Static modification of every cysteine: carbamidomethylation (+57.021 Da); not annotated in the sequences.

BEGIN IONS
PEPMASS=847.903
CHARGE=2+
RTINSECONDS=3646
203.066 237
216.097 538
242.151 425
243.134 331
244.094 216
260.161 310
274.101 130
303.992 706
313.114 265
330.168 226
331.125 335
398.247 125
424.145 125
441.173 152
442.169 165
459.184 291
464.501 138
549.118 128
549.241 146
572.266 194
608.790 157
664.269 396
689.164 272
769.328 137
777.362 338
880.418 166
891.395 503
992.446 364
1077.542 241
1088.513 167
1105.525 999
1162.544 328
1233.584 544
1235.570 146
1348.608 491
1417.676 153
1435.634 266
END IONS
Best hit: YNRDDLNTLGADSQL
Estimated probability: 99%
Elemental formula: C70H111N21O28
Calculated monoisotopic mass: 1693.7907 Da
Explained intensity: 74%
Source protein: Facilitated glucose transporter 1 (slc2a1a, Q285P3)
Location: 474-488
Neutral mass: 1693.791 Da
Order taken from the database: Y1-N2, R3-D4, Q14-L15
Interpreted peaks: 203.066 (internal-DS), 216.097 (internal-NT), 242.151 (y2-H2O), 243.134 (y2-NH3), 244.094 (internal-GAD), 260.161 (y2), 274.101 (internal-ADS), 313.114 (internal-DSQ-H2O), 330.168 (y3-NH3), 331.125 (internal-DSQ), 549.241 (b4), 572.266 (y6-H2O), 608.790 (b11-NH3(2+)), 664.269 (b5), 777.362 (b6), 891.395 (b7), 992.446 (b8), 1088.513 (b9-NH3), 1105.525 (b9), 1162.544 (b10), 1233.584 (b11), 1348.608 (b12), 1417.676 (y13), 1435.634 (b13)

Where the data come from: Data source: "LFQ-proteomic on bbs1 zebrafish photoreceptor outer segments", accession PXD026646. The sample was taken from Danio rerio. Recorded for this sample: material: photoreceptor outer segments (retina); genotype: bbs1 knockout; time: adult, 5 months; extract: sucrose gradient enriched outer segments. Proteins were cut into peptides with trypsin. Spectra were acquired by HCD fragmentation; the instrument was Q Exactive HF.